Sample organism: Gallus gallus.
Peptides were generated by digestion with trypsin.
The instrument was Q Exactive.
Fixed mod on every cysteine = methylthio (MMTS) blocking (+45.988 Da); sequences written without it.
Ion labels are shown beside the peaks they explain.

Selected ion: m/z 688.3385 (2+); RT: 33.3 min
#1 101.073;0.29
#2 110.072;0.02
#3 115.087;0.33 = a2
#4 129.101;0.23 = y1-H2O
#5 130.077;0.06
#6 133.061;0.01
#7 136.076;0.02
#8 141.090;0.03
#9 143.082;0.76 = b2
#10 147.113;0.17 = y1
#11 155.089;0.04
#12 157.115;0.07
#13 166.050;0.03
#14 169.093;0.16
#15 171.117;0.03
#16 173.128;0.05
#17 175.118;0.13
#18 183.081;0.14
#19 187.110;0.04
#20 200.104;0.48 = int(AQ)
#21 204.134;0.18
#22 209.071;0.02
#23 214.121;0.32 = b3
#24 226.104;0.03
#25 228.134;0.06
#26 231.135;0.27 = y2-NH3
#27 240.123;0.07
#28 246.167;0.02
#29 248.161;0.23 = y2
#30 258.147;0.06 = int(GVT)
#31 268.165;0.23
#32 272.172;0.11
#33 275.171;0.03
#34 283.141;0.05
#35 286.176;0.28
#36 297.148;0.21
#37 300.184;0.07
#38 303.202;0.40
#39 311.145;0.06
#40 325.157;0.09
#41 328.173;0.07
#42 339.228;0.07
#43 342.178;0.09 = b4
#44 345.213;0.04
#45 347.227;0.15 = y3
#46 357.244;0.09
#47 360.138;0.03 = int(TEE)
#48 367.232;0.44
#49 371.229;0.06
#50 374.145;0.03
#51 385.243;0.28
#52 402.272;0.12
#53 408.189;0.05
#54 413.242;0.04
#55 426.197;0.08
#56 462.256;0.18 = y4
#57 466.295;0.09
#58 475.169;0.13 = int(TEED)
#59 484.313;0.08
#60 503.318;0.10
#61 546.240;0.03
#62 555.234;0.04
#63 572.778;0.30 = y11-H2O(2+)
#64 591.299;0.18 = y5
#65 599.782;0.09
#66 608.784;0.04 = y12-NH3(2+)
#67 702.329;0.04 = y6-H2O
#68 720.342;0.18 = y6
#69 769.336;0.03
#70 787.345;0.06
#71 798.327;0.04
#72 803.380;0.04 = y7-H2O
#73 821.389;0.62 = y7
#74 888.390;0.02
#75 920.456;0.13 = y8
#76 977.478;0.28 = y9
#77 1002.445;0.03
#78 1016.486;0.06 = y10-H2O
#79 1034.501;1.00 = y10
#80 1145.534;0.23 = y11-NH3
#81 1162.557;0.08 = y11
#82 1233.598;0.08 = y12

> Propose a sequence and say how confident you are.
AAAQGGVTEEDVTK 0.99